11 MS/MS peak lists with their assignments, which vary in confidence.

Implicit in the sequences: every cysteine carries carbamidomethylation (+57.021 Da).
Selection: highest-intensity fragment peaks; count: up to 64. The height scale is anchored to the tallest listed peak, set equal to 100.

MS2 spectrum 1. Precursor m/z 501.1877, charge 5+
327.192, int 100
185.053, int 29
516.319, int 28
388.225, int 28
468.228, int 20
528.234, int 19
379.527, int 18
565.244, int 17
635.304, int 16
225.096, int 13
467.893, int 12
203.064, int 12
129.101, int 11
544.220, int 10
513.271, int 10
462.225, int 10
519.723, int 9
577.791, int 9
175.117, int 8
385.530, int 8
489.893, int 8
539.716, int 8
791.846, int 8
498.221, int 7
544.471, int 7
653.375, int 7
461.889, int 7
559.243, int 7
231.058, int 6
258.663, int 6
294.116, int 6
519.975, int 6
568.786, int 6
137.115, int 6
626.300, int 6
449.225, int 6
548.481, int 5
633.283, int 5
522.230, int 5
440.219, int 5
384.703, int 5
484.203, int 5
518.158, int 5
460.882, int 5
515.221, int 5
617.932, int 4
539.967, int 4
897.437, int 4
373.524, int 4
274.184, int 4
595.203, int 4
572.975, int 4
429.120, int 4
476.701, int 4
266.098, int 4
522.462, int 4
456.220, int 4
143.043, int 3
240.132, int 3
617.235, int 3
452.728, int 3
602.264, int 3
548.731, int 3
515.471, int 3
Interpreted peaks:
mz,ion
175.12,y1 +R
274.18,y2 +V
388.23,y3 +N
516.32,y4 +K
258.66,y4++
653.38,y5 +H
327.19,y5++
384.70,y6++ +D
897.44,y7 +E
449.23,y7++
513.27,y8++ +K
577.79,y9++ +E
385.53,y9+++
635.30,y10++ +D
231.06,b2 +DD
440.22,y7-H2O++
568.79,y9-H2O++
626.30,y10-H2O++
791.85,y13-H3PO4++
595.20,b6-H3PO4
203.06,a2
225.10,int(SH)
Proposed peptides:
1) DDSHS(+79.97)AEDS(+79.97)EDEKEDHKNVR	low
2) DDS(+79.97)HSAEDS(+79.97)EDEKEDHKNVR	very low
The fragments leave the site open.
From protein: Nuclear ubiquitous casein and cyclin-dependent kinase substrate 1 (NUCKS1, Q9H1E3) | Observed mass: 2500.902 Da

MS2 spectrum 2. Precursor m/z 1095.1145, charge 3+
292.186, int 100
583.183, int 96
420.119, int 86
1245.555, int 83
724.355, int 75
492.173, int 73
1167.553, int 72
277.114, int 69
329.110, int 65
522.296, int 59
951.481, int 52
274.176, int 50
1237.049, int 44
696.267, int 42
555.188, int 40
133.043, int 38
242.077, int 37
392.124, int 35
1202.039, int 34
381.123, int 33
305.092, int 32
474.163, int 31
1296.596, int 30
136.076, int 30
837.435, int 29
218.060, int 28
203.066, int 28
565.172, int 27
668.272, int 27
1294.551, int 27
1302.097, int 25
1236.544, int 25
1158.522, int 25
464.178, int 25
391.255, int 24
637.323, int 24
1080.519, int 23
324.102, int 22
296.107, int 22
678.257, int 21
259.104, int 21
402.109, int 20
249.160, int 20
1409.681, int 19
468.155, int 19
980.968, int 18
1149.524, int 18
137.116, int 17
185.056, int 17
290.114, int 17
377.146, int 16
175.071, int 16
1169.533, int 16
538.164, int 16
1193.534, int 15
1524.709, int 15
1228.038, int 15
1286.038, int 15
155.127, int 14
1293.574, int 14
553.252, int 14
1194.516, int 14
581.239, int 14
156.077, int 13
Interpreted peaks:
mz,ion
155.13,y1 +K(+8.01)
292.19,y2 +H
391.26,y3 +V
522.30,y4 +M
637.32,y5 +D
724.36,y6 +S
837.44,y7 +L
951.48,y8 +N
1080.52,y9 +E
1167.55,y10 +S
1296.60,y11 +E
1409.68,y12 +L
1524.71,y13 +D
980.97,y17++
1294.55,y23++
203.07,b2 +DS
420.12,b4 +GC
583.18,b5 +Y
696.27,b6 +I
137.12,y1-H2O
274.18,y2-H2O
1158.52,y21-H3PO4++
1202.04,y22-H3PO4++
1245.56,y23-H3PO4++
1286.04,y23-NH3++
1302.10,y24-H3PO4++
185.06,b2-H2O
242.08,b3-H2O
402.11,b4-H2O
565.17,b5-H2O
678.26,b6-H2O
175.07,a2
392.12,a4
555.19,a5
668.27,a6
218.06,int(GC)
259.10,int(SGN)
296.11,int(CY-CO)
305.09,int(SGC)
324.10,int(CY)
381.12,int(GCY)
468.16,int(SGCY)
133.04,imm(C(cam))
136.08,imm(Y)
Proposed peptides:
1) DSGCYISSGNS(+79.97)DNGK(+8.01)EDLESENLSDMVHK(+8.01)	fairly high
2) DSGCYISS(+79.97)GNSDNGK(+8.01)EDLESENLSDMVHK(+8.01)	very low
The fragments leave the site open.
Mods: phosphorylation on S11, a heavy SILAC label on K15 and a heavy SILAC label on K29 | Bonds covered: 18 of 28 | From protein: SAM domain-containing protein SAMSN-1 (SAMSN1, Q9NSI8) | Observed mass: 3282.322 Da

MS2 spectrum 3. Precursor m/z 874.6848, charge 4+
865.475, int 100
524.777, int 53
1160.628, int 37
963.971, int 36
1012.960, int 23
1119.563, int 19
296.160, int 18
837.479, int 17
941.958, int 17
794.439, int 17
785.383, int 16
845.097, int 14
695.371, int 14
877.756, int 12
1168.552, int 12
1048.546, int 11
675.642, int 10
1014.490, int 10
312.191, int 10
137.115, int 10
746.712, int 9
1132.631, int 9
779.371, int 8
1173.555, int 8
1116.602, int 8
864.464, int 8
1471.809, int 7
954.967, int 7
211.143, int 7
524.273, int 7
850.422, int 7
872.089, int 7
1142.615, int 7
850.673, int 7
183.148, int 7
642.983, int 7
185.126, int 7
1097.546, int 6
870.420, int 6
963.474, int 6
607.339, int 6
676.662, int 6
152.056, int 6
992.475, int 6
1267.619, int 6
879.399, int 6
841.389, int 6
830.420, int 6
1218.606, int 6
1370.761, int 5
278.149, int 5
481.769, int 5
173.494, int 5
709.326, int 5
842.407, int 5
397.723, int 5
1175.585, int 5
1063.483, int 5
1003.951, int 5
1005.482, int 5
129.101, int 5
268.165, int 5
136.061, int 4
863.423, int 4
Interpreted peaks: nothing assigned
Proposed peptides: unassigned
Observed mass: 3494.710 Da

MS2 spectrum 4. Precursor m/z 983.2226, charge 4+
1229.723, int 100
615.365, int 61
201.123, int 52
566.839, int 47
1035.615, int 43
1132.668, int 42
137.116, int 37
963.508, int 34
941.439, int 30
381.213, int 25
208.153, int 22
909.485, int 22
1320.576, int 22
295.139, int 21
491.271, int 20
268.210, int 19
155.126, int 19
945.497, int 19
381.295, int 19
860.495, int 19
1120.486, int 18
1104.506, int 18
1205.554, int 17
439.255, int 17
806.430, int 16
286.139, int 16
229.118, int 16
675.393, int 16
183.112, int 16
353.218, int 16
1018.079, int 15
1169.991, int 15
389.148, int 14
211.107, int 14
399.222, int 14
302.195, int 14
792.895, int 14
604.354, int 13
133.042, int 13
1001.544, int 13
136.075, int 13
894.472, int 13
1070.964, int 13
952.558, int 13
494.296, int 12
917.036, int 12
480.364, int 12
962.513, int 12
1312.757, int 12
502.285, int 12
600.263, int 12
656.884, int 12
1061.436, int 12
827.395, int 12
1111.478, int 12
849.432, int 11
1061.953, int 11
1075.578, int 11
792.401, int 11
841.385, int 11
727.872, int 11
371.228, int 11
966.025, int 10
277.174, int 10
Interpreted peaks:
mz,ion
155.13,y1 +K(+8.01)
268.21,y2 +I
381.30,y3 +L
480.36,y4 +V
1035.62,y9
1132.67,y10 +P
566.84,y10++
1229.72,y11 +P
615.37,y11++
909.49,y16++
966.03,y17++ +L
1001.54,y18++ +A
229.12,b2 +EV
286.14,b3 +G
399.22,b4 +L
137.12,y1-H2O
1312.76,y12-H3PO4
656.88,y12-H3PO4++
860.50,y16-H3PO4++
917.04,y17-H3PO4++
952.56,y18-H3PO4++
1018.08,y19-H3PO4++
211.11,b2-H2O
381.21,b4-H2O
494.30,b5-H2O
963.51,b9-H3PO4
201.12,a2
371.23,a4
Proposed peptides:
1) EVGLLK(+8.01)DMS(+79.97)PLS(+79.97)ETEMALGK(+8.01)DVT(+79.97)PPPETEVVLIK(+8.01)	medium
2) EVGLLK(+8.01)DMS(+79.97)PLSET(+79.97)EMALGK(+8.01)DVT(+79.97)PPPETEVVLIK(+8.01)	very low
The fragments leave the site open.
From protein: Microtubule-associated protein 4 (MAP4, P27816) | Observed mass: 3928.861 Da

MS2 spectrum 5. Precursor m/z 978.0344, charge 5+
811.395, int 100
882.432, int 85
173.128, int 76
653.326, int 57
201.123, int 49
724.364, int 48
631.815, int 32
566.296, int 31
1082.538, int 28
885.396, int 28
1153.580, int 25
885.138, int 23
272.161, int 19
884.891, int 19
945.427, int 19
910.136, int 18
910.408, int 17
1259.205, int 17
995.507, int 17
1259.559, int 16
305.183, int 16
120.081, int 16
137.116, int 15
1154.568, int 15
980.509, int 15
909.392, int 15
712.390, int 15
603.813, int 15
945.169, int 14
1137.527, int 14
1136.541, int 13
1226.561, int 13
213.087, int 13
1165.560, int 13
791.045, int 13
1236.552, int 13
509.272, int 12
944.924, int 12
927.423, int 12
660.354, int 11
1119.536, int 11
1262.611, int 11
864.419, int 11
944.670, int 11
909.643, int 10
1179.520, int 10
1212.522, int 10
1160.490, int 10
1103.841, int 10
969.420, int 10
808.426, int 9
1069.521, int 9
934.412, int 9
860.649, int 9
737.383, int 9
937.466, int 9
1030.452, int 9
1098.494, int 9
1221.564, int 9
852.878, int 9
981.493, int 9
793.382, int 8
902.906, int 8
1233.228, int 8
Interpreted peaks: nothing assigned
Proposed peptides: unknown
Observed mass: 4885.136 Da

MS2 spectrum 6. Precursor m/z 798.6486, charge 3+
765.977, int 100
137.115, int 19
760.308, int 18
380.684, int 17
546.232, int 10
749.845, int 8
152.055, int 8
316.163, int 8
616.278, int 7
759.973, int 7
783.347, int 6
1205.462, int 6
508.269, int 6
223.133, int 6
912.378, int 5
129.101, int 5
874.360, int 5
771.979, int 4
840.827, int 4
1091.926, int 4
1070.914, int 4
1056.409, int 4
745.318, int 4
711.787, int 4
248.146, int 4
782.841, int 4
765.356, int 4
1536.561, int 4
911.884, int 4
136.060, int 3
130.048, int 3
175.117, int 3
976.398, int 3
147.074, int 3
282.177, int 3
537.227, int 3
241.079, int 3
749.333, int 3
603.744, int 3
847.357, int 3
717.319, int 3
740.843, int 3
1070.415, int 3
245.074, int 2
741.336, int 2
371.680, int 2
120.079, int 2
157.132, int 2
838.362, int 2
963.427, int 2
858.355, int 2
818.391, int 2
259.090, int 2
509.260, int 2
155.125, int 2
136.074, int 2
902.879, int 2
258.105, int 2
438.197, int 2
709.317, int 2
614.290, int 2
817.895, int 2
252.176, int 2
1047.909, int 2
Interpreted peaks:
mz,ion
175.12,y1 +R
223.13,y4++ +GGR
316.16,y6++ +GE
380.68,y7++ +E
438.20,y8++ +D
546.23,y10++ +SE
603.74,y11++ +D
616.28,b5
745.32,b6 +E
874.36,b7 +E
614.29,y6-NH3
371.68,y7-H2O++
858.36,y8-NH3
537.23,y10-H2O++
711.79,y13-H3PO4++
840.83,y15-H3PO4++
1070.42,y19-H3PO4++
252.18,b2-H2O
1205.46,b10-H3PO4
1536.56,b13-H3PO4
717.32,a6
765.98,parent-H3PO4+++
241.08,int(EE-H2O)
245.07,int(DE)
259.09,int(EE)
120.08,imm(F)
1070.91,y19-H3PO4++ isotope
Proposed peptides:
1) RIACDEEFS(+79.97)DSEDEGEGGRR	high
Mods: phosphorylation on S9 | Bonds covered: 10 of 19 | From protein: Histone deacetylase 2 (HDAC2, Q92769) | Observed mass: 2392.924 Da

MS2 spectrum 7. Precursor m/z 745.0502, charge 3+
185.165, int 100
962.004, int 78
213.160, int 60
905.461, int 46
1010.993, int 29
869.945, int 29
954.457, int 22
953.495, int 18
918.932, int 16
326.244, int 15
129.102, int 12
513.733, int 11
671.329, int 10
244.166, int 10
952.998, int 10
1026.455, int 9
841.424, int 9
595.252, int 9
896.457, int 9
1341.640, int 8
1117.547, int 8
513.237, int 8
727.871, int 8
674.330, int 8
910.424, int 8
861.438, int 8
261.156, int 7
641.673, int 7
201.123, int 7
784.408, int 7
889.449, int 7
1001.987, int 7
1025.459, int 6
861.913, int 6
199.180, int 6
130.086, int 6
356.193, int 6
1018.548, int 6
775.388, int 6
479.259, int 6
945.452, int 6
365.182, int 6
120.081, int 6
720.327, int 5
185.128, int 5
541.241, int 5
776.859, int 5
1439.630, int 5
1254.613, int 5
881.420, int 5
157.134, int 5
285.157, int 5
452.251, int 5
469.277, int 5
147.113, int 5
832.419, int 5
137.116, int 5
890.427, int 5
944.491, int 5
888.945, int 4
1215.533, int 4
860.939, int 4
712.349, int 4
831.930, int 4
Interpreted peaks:
mz,ion
147.11,y1 +K
261.16,y2 +N
541.24,y4 +S(+79.97)I
1215.53,y10
1439.63,y12 +SH
720.33,y12++
776.86,y13++ +L
890.43,y15++ +NL
918.93,y16++ +G
954.46,y17++ +A
1010.99,y18++ +L
674.33,y18+++
213.16,b2 +VI
326.24,b3 +L
129.10,y1-H2O
130.09,y1-NH3
1117.55,y10-H3PO4
1254.61,y11-H3PO4
1341.64,y12-H3PO4
671.33,y12-H3PO4++
727.87,y13-H3PO4++
784.41,y14-H3PO4++
841.42,y15-H3PO4++
869.95,y16-H3PO4++
910.42,y16-NH3++
905.46,y17-H3PO4++
945.45,y17-H2O++
962.00,y18-H3PO4++
1001.99,y18-H2O++
1018.55,y19-H3PO4++
185.17,a2
157.13,int(LA-CO)
185.13,int(LA)
201.12,int(LS)
285.16,int(GNL)
356.19,int(LAGN)
Proposed peptides:
1) VILAGNLLSHSTQSRDS(+79.97)INK	low
2) VILAGNLLSHSTQS(+79.97)RDSINK	very low
3) VILAGNLLSHS(+79.97)TQSRDSINK	very low
4) VILAGNLLSHST(+79.97)QSRDSINK	very low
The fragments leave the site open.
From protein: DNA polymerase delta subunit 2 (POLD2, P49005) | Observed mass: 2232.129 Da

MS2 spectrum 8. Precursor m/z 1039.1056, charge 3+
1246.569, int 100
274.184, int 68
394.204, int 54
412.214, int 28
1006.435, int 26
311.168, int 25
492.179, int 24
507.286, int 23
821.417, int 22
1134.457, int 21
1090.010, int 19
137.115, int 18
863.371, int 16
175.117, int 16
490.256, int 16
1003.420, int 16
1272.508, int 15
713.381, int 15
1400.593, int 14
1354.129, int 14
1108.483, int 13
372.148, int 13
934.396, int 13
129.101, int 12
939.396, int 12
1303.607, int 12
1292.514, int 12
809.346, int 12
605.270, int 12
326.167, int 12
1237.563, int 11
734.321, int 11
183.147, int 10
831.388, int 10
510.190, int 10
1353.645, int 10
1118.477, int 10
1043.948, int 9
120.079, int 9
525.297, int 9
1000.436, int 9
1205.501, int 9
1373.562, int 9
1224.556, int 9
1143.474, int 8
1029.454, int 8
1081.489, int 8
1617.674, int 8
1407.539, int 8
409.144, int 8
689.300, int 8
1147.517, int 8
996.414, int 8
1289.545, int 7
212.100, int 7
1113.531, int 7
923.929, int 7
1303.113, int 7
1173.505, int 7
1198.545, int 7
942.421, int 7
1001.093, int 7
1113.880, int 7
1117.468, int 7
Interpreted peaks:
mz,ion
175.12,y1 +R
274.18,y2 +V
490.26,y4 +TD
605.27,y5 +D
734.32,y6 +E
863.37,y7 +E
934.40,y8 +A
372.15,b4
939.40,b9
996.41,b10 +G
1143.47,b11 +F
1272.51,b12 +E
1400.59,b13 +K
942.42,b18++
1003.42,y9-H3PO4
1134.46,y10-H3PO4
1205.50,y11-H3PO4
1292.51,y12-H3PO4
1407.54,y13-H3PO4
1617.67,y15-H3PO4
809.35,y15-H3PO4++
1108.48,y20-H3PO4++
1006.44,parent-H3PO4+++
326.17,int(PLD)
120.08,imm(F)
Proposed peptides:
1) AGQDMGLEHGFEKPLDSAMS(+79.97)AEEDTDVR	high
Mods: phosphorylation on S20 | Bonds covered: 14 of 27 | From protein: M-phase phosphoprotein 8 (MPHOSPH8, Q99549) | Observed mass: 3114.295 Da

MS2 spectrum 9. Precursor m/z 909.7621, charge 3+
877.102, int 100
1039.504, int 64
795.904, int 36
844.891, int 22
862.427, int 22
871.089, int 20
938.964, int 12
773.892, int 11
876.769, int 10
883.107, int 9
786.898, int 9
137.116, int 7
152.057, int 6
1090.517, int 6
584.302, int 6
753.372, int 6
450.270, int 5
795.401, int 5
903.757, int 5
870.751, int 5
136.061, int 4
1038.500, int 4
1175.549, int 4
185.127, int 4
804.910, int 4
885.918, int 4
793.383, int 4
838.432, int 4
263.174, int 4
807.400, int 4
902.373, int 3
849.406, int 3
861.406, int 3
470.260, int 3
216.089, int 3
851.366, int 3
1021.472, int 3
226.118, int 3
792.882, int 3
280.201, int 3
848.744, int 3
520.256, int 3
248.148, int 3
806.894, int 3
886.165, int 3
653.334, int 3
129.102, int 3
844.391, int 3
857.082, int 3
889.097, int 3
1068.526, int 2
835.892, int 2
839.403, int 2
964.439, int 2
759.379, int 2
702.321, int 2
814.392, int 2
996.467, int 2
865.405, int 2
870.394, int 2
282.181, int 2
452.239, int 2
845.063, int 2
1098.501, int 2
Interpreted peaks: nothing assigned
Proposed peptides: unknown
Observed mass: 2726.264 Da

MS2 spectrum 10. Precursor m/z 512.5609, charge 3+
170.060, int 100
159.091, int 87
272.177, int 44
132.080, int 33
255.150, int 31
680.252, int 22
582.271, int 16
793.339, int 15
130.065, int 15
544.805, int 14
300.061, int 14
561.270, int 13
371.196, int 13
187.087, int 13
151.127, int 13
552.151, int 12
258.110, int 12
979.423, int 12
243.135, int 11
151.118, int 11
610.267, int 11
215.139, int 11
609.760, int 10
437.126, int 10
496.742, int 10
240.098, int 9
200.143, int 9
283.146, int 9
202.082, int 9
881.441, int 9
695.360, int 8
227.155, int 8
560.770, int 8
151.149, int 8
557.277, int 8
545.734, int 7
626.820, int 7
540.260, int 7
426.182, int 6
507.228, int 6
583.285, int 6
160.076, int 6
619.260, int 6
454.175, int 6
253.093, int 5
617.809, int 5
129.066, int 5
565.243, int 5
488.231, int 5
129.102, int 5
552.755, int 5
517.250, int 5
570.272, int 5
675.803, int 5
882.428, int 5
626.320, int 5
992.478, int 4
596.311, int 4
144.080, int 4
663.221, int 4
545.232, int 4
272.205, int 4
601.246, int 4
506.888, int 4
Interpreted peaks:
mz,ion
300.06,y2 +NS(+79.97)
437.13,y3 +H
552.15,y4 +D
680.25,y5 +K
793.34,y6 +I
979.42,y7 +W
557.28,b4
202.08,y2-H3PO4
454.18,y4-H3PO4
582.27,y5-H3PO4
663.22,y5-NH3
695.36,y6-H3PO4
881.44,y7-H3PO4
545.23,y8-H2O++
545.73,y8-NH3++
609.76,y9-H2O++
626.32,y10-H3PO4++
540.26,b4-NH3
272.18,a2
506.89,parent-NH3+++
215.14,int(IE-CO)
240.10,int(EQ-H2O)
243.14,int(IE)
253.09,int(DH)
258.11,int(EQ)
371.20,int(IEQ)
159.09,imm(W)
507.23,parent-NH3+++ isotope
583.29,y5-H3PO4 isotope
610.27,y9-H2O++ isotope
Proposed peptides:
1) WIEQWIKDHNS(+79.97)	high
Mods: phosphorylation on S11 | Bonds covered: 6 of 10 | From protein: Adenylate kinase isoenzyme 6 (AK6, Q9Y3D8) | Observed mass: 1534.661 Da

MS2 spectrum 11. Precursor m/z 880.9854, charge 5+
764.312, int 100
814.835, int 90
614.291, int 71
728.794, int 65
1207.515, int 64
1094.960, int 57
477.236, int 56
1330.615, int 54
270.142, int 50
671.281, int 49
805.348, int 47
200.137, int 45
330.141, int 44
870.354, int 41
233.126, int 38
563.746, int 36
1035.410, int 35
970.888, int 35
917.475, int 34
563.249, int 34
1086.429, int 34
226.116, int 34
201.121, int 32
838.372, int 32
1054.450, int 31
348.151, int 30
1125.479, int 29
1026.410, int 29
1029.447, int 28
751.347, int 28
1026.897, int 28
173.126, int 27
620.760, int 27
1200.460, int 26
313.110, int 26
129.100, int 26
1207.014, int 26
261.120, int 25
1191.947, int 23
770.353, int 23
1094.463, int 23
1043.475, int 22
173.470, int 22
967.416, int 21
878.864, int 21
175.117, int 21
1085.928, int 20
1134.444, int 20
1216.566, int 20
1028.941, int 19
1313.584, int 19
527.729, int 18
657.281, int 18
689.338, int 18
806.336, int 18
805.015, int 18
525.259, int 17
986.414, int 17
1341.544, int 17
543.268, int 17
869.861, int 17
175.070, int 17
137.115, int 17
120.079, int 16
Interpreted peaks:
mz,ion
175.12,y1 +R
477.24,y4 +STN
614.29,y5 +H
751.35,y6 +H
838.37,y7 +S
967.42,y8 +E
1054.45,y9 +S
527.73,y9++
1125.48,y10 +A
563.25,y10++
620.76,y11++ +D
1341.54,y12 +T
671.28,y12++
728.79,y13++ +D
764.31,y14++ +A
814.84,y15++ +T
878.86,y16++ +Q
1191.95,y21++
1200.46,y32+++
175.07,b2 +SS
917.48,b9
1330.62,b13
869.86,y16-H2O++
870.35,y16-NH3++
970.89,y18-H3PO4++
1035.41,y19-H3PO4++
1085.93,y20-H3PO4++
270.14,b3-H2O
543.27,b6-H2O
173.13,int(SI-CO)
201.12,int(SI)
233.13,int(PY-CO)
261.12,int(PY)
330.14,int(PYS-H2O)
348.15,int(PYS)
689.34,int(PYSLLD)
563.75,y10++ isotope
1086.43,y20-H3PO4++ isotope
Proposed peptides:
1) SSISSVLKDPDSNPYSLLDNTES(+79.97)DQTADTDASESHHSTNR	high
Mods: phosphorylation on S23 | Bonds covered: 19 of 39 | From protein: RNA-binding protein FXR1 (FXR1, P51114) | Observed mass: 4399.891 Da

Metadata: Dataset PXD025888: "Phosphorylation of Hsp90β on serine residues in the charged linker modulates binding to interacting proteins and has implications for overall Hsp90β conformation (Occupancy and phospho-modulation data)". The biological source of the sample is Homo sapiens. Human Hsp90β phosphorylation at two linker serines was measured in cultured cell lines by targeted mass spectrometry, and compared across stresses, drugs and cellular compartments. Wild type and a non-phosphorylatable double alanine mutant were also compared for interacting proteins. The data come from Orbitrap Fusion.